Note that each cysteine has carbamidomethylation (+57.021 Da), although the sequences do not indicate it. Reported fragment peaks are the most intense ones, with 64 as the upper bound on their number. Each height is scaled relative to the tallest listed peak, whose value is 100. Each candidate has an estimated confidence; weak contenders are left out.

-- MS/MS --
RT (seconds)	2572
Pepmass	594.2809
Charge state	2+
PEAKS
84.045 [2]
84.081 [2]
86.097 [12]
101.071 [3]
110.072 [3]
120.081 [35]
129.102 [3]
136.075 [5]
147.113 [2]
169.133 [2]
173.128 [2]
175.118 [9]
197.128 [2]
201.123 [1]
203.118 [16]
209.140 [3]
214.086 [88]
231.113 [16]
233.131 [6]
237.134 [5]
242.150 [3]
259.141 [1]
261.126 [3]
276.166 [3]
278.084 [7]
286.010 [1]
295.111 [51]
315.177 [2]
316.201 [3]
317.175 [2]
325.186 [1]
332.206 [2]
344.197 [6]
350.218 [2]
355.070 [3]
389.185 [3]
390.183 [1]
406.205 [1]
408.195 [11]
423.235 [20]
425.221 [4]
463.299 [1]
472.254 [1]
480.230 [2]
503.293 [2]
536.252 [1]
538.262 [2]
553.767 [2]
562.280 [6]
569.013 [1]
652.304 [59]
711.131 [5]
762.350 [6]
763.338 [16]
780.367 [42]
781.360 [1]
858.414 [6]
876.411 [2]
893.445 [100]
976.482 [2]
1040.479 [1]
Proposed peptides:
  FM(ox)LQGGDFTR | high, 99%
Modifications: oxidation on M2; Chemical formula: C52H78N14O16S; Precursor mass error: +2.7 ppm; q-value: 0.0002; From protein: Peptidyl-prolyl cis-trans isomerase (SMACR_01404, A0A8S8ZUD7); Observed mass: 1186.547 Da; Cleavage: one end was not made by the enzyme; Order not fixed by the main ion series: none
Identified fragments: Imm-Q-NH3 = 84.045, Imm-L/I = 86.097, Imm-Q = 101.071, Imm-F = 120.081, y1 = 175.118, b2-CH4SO = 231.113, internal M(ox)L-CO = 233.131, internal LQ = 242.150, y2-NH3 = 259.141, internal M(ox)L = 261.126, y2 = 276.166, b2 = 295.111, b3-CH4SO = 344.197, internal M(ox)LQ = 389.185, b3-H2O = 390.183, y3-NH3 = 406.205, b3 = 408.195, y3 = 423.235, b4-CH4SO = 472.254, b4 = 536.252, y4 = 538.262, precursor-CH4SO++ = 562.280, y6 = 652.304, y7-H2O = 762.350, y7-NH3 = 763.338, y7 = 780.367, y8-NH3 = 876.411, y8 = 893.445, y9-CH4SO = 976.482, y9 = 1040.479

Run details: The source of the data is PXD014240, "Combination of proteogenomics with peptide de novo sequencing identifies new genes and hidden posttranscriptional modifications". The material is from Sordaria macrospora. The peptides result from digestion with trypsin.